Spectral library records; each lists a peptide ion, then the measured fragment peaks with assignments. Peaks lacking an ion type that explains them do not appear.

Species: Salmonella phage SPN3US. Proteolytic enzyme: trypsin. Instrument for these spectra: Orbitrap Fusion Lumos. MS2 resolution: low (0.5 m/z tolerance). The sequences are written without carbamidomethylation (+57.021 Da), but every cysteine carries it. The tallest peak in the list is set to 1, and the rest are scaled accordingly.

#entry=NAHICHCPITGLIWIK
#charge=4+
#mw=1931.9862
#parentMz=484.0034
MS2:
- 110.17(0.097) = immonium H
- 147.15(0.244) = y1
- 159.12(0.209) = immonium W
- 260.28(0.333) = y2
- 280.42(0.154) = y4(2+)
- 323.23(0.135) = b3
- 367.42(0.094) = b6(2+)
- 436.34(0.073) = b4
- 446.34(0.738) = y3
- 447.36(1.000) = b7(2+)
- 495.91(0.223) = b8(2+)
- 552.51(0.314) = b9(2+)
- 559.43(0.563) = y4
- 560.38(0.145) = y4+i
- 593.99(0.284) = b10-H2O(2+)
- 622.49(0.433) = b11-H2O(2+)
- 631.50(0.663) = b11(2+)
- 672.52(0.079) = y5
- 729.50(0.239) = y6
- 730.46(0.102) = y6+i
- 733.36(0.104) = b6
- 830.48(0.149) = y7
- 893.36(0.217) = b7
- 894.37(0.115) = b7+i
P(correct): 0.99